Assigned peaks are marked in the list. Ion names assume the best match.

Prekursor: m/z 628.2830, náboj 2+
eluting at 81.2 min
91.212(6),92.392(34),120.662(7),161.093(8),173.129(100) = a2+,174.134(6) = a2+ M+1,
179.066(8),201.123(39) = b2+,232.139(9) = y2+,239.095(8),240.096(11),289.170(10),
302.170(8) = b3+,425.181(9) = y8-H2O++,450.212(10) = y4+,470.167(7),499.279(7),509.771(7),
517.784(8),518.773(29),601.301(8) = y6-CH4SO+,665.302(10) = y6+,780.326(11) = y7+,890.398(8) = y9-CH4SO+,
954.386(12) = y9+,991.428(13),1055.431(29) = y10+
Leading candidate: SITSSDSQAM(+15.99)GR (prob. 0.99)
Mods: oxidation on M10
Molecular formula: C47H82N16O22S
Theoretical neutral mass: 1254.5510 Da
Precursor mass error: +0.3 ppm
Backbone bonds with an ion: 6 of 11
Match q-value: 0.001
Protein: Urease subunit beta (ureB, P69996)
Neutral mass: 1254.551 Da
Stretches of unproven order: S1-I2, S7-Q8, A9-M10, G11-R12

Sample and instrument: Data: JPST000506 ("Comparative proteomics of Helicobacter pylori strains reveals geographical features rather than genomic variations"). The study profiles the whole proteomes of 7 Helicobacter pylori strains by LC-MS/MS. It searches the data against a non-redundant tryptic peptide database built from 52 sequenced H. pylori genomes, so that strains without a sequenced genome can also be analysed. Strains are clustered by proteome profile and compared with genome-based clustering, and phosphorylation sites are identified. Recorded for this sample: organism: Helicobacter pylori. Digestion: trypsin.